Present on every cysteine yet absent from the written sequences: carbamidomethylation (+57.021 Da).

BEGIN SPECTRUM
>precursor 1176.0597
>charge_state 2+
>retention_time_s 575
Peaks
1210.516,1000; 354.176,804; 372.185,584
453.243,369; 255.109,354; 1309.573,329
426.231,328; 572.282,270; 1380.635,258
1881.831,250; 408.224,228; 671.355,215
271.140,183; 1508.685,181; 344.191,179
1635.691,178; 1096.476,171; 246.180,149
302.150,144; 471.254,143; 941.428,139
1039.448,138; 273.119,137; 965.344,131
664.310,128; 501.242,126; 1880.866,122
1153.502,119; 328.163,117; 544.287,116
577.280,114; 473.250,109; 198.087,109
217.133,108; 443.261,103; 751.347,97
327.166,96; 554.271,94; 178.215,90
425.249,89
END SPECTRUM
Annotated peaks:
  246.180 y2+
  255.109 internal-GNT-H2O
  271.140 b3+
  273.119 internal-GNT
  302.150 internal-PFG
  344.191 a4+
  354.176 b4-H2O+
  372.185 b4+
  443.261 a5+
  453.243 b5-H2O+
  471.254 b5+
  501.242 internal-PFGAGA
  577.280 y5+
  664.310 y6+
  751.347 y7+
  1039.448 y11+
  1096.476 y12+
  1153.502 y13+
  1210.516 y14+
  1309.573 y15+
  1380.635 y16+
  1508.685 y18+
  1880.866 y22+
Putative peptide: VGNTVPFGAGAAVGGGGGSSSSSEDVK
How sure: confident
Modified residues: none
Theoretical neutral mass: 2350.1037 Da
Precursor mass error: +0.5 ppm
Matched intensity: 69%
Cleavages seen: 14 of 26
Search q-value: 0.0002
Observed mass: 2350.105 Da
Order taken from the database: V1-N3, P6-A9, G10-A11, G17-S20, S23-D25, V26-K27

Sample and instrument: Digest: trypsin. Instrument of acquisition: Orbitrap Fusion Lumos.